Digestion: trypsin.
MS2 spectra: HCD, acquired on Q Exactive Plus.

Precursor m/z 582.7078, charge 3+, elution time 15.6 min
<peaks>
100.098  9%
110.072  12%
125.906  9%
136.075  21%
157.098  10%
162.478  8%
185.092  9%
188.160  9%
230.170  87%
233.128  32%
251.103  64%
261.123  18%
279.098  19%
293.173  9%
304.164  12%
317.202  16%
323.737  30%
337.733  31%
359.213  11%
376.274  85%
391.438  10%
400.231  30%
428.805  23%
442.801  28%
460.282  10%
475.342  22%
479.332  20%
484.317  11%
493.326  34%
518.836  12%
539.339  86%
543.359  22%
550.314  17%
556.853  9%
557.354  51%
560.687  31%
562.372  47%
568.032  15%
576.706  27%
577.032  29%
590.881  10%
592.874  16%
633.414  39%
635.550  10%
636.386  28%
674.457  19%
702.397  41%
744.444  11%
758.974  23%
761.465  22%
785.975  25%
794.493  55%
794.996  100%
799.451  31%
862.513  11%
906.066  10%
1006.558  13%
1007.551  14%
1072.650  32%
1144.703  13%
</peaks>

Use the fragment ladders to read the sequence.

The precursor has m/z 582.7078 and charge 3+, which gives a neutral mass of 1745.102 Da.

The y ladder begins at 19.018 (water plus a proton) and is read from the C-terminus:
y1 376.274: +357.256 = K(+229.16)
y2 475.342: +99.068 = V
y3 562.372: +87.030 = S
y4 633.414: +71.042 = A
y5 761.465: +128.051 = Q
y6 862.513: +101.048 = T
y8 1072.650: +210.137 = tentatively L/I + P, order unknown
Spacing between the final y ion and MH+: 673.46 = tentatively K(+229.16) + S, after taking off the terminal +229.16, order unknown

b series (read from the N-terminus; start 1.007, a proton):
b1 317.202: +316.195 = S with the terminal +229.16
b2 674.457: +357.255 = K(+229.16)

These singly charged ions give only part of the sequence: (tmt)-SK(tmt)(210.137 Da)TQASVK(tmt).

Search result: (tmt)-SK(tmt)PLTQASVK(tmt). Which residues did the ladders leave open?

PL weighs 210.137, for the gap of 210.137.
Total: 1745.102 Da calculated, 1745.102 Da from the precursor.

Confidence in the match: 0.99
Peak annotations: 230.170 = whole tag; 317.202 = b1+; 337.733 = b2++; 376.274 = y1+; 442.801 = b4++; 475.342 = y2+; 484.317 = b5-H2O++; 493.326 = b5++; 557.354 = b6++; 562.372 = y3+; 576.706 = parent-H2O+++; 577.032 = parent-NH3+++; 592.874 = b7++; 633.414 = y4+; 636.386 = b8++; 674.457 = b2+; 744.444 = y5-NH3+; 761.465 = y5+; 862.513 = y6+; 1072.650 = y8+